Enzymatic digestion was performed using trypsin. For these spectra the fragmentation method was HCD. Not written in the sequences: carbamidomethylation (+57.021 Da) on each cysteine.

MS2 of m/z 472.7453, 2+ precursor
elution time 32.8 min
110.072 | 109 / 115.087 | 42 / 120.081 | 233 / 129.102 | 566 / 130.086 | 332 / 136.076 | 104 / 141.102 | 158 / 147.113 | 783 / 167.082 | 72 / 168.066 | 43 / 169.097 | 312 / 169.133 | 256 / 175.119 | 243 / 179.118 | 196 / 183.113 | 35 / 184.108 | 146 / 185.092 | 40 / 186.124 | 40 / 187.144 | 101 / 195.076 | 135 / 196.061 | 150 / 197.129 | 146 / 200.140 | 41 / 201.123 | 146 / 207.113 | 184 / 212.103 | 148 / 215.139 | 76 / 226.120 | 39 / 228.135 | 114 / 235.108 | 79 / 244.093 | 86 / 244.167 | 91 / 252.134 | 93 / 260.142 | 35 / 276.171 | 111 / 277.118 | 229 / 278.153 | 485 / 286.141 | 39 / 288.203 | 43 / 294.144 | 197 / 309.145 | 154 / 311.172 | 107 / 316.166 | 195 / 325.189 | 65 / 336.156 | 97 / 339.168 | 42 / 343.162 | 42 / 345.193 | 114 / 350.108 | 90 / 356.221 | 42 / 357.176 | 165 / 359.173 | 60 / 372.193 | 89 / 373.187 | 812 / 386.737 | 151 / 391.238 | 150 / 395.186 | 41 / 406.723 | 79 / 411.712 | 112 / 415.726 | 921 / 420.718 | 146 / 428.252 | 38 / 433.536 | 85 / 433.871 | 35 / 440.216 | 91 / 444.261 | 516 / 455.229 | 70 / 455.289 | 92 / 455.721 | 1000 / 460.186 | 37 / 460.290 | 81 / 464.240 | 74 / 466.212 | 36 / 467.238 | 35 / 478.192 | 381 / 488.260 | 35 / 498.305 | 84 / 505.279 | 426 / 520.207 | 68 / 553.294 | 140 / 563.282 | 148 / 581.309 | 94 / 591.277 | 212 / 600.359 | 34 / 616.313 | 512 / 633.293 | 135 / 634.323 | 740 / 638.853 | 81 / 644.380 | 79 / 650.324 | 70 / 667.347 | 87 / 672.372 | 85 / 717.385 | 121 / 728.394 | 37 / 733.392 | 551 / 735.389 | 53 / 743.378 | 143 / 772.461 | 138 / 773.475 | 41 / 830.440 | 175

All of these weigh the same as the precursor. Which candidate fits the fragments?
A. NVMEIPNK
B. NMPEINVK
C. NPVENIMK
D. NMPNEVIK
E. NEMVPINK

NPVENIMK, candidate C. Compare the matched b and y ions: 3 for A, 3 for B, 12 for C, 3 for D and 4 for E.

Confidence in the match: 99%
Annotated peaks:
* 415.726 = y7^2
* 147.113 = y1
* 634.323 = y5
* 129.102 = y1-H2O
* 733.392 = y6
* 616.313 = y5-H2O
* 278.153 = y2
* 505.279 = y4
* 130.086 = y1-NH3
* 294.144 = b3-NH3
* 830.440 = y7
* 357.176 = int. ENI
* 391.238 = y3
* 212.103 = b2
* 184.108 = a2
* 553.294 = int. PVENI
* 195.076 = b2-NH3
* 311.172 = b3
* 440.216 = b4
* 667.347 = b6
* 406.723 = y7-H2O^2
* 359.173 = int. NIM
* 343.162 = int. VEN
* 339.168 = int. ENI-H2O
* 260.142 = y2-H2O